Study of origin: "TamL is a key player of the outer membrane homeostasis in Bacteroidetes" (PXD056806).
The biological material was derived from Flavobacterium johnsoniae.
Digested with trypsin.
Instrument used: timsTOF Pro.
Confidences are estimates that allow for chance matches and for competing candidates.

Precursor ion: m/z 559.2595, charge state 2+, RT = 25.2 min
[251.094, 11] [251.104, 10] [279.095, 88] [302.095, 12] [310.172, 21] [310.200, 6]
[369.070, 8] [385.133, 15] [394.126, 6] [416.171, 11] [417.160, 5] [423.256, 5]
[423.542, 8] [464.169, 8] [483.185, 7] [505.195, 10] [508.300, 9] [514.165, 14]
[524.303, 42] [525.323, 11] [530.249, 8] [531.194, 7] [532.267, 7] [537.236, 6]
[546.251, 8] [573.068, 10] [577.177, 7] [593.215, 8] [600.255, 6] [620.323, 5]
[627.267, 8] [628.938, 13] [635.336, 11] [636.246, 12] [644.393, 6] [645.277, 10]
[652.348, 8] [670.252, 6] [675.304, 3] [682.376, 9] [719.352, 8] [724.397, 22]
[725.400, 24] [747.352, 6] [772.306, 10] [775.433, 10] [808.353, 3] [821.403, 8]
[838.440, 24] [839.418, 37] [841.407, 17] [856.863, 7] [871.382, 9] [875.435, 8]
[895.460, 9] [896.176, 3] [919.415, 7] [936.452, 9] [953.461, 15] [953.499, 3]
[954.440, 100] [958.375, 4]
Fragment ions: {"954.440": "y8", "279.095": "b2", "524.303": "y4", "839.418": "y7", "724.397": "y6", "310.172": "y2", "302.095": "int. DDA", "635.336": "y5-H2O", "251.104": "a2", "821.403": "y7-H2O", "577.177": "b5-NH3", "394.126": "b3", "417.160": "int. DAQ[Deamidated]T", "423.256": "y3"}
Top hit: YDDAQ[Deamidated]TIYK, favoured, 80%; or YDDAQTIYK at M+1, outside chance, 15%
The 1 Da shift has two readings: isotope or deamidation.
Protein's organism: Flavobacterium johnsoniae; Precursor neutral mass: 1116.504 Da